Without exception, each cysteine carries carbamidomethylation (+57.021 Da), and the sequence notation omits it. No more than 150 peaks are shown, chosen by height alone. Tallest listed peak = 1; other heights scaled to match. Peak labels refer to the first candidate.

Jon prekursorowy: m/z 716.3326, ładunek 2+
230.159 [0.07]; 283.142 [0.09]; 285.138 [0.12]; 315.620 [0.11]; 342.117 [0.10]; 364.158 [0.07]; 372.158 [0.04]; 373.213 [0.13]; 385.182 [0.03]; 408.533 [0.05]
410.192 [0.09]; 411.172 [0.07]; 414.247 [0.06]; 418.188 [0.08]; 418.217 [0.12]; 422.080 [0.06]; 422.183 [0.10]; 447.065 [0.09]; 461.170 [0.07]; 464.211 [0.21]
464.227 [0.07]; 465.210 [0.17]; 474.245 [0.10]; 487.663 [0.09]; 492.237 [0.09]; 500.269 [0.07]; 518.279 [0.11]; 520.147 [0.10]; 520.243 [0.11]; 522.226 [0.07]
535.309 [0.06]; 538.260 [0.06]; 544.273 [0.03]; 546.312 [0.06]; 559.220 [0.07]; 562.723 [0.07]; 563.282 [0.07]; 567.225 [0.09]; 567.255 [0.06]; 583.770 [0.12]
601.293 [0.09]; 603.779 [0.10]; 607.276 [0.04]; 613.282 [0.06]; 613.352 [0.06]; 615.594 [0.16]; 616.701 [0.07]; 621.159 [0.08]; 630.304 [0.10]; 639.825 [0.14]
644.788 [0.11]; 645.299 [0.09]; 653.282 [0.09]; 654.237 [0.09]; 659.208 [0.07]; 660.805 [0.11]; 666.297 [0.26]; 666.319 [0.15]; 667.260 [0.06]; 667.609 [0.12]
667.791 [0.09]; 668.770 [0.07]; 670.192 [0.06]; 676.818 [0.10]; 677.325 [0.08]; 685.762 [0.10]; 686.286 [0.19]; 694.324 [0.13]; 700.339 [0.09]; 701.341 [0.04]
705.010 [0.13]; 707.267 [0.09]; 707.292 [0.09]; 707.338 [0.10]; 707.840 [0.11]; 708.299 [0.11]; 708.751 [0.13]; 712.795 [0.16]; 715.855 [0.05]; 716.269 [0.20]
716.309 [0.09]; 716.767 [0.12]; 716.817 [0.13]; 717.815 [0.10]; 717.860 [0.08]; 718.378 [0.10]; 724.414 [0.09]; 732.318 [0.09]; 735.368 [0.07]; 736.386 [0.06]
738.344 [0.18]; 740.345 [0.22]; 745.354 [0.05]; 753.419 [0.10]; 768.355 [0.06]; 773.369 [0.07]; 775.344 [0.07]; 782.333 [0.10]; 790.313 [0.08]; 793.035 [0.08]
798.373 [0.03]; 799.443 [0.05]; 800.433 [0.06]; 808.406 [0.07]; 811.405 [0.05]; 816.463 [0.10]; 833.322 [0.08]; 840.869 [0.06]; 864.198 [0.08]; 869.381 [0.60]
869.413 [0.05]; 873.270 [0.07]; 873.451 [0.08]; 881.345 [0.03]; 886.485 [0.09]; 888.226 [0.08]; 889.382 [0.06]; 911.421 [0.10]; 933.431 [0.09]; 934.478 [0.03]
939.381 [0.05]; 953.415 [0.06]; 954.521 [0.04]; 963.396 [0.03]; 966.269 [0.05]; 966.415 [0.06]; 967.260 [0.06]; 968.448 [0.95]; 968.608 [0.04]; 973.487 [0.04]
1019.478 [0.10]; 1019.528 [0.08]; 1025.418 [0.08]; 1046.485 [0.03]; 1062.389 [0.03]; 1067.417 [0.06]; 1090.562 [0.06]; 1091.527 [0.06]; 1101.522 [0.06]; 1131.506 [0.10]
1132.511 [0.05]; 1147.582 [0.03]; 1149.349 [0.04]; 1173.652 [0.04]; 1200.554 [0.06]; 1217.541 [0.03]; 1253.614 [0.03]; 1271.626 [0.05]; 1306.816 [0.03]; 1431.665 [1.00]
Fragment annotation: 283.142 b(3)-H2O, 461.170 int(MAEE), 464.211 b(4), 520.243 y(4)-H2O, 538.260 y(4), 563.282 b(5), 630.304 y(10)(2+), 694.324 b(6), 707.338 parent-H2O(2+), 707.840 parent-H2O(2+) M+1, 738.344 y(6), 869.381 y(7), 968.448 y(8), 1131.506 y(9), 1132.511 y(9) M+1
First choice: GDKYVMAEEFSR - fairly high
Modifications: none
Formula: C62H94N16O21S
Calculated mass: 1430.6500 Da
Error: +0.4 ppm
Bond coverage: 6 of 11
Measured neutral mass: 1430.651 Da

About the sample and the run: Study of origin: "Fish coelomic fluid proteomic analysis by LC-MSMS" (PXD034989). The proteins had been digested by trypsin. Note that the instrument was timsTOF Pro.